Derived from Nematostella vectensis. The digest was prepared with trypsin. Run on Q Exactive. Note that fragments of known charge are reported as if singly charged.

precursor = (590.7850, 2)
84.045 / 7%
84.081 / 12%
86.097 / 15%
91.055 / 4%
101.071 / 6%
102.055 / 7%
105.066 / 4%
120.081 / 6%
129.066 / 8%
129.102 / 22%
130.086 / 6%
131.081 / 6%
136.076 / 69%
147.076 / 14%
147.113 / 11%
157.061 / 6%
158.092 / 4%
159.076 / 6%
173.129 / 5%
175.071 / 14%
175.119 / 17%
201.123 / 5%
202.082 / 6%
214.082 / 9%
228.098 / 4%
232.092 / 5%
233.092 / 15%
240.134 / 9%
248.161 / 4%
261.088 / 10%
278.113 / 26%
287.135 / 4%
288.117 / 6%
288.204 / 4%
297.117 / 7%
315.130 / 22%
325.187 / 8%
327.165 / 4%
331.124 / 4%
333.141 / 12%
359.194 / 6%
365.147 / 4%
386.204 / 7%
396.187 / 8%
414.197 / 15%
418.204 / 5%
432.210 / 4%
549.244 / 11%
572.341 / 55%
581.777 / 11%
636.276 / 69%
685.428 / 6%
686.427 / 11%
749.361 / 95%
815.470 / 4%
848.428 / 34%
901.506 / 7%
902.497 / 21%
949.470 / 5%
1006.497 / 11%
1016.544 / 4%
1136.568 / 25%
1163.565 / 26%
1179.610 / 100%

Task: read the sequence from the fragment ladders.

Precursor m/z 590.7850 at 2+ works out to 1179.555 Da neutral mass.

y series read C-terminus first; origin at water plus a proton (19.018):
y1 175.119: +156.101 = R
y3 418.204: +243.085 = a gap, perhaps D + Q, or E + N, or G + W
y4 549.244: +131.040 = M
y5 636.276: +87.032 = S
y6 749.361: +113.085 = L/I
y7 848.428: +99.067 = V
y8 949.470: +101.042 = T
y9 1006.497: +57.027 = G
Spacing between the final y ion and MH+: 174.07 = a mass that would fit S + S

With a proton (1.007) as the starting point, the b ladder from the N-terminus reads:
b2 175.071: +174.064 = a mass that would fit S + S
b3 232.092: +57.021 = G
b4 333.141: +101.049 = T
b5 432.210: +99.069 = V

The steps fix [174.064]GTVLSM[243.085]R, where a mass stands for residues that they leave open. Read L as L or I.

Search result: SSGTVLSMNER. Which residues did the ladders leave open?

Gap 174.064 -> SS (174.064)
Gap 243.085 -> NE (243.086)
Calculated mass 1179.555 Da; observed 1179.555 Da.

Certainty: high, 99%
Ions assigned: 84.045 -> immonium E-H2O | 86.097 -> immonium L/I | 102.055 -> immonium E | 147.076 -> a2 | 157.061 -> b2-H2O | 158.092 -> y1-NH3 | 175.071 -> b2 | 175.119 -> y1 | 214.082 -> b3-H2O | 232.092 -> b3 | 287.135 -> y2-NH3 | 315.130 -> b4-H2O | 333.141 -> b4 | 414.197 -> b5-H2O | 418.204 -> y3 | 432.210 -> b5 | 549.244 -> y4 | 581.777 -> precursor-H2O 2+ | 636.276 -> y5 | 749.361 -> y6 | 848.428 -> y7 | 949.470 -> y8 | 1006.497 -> y9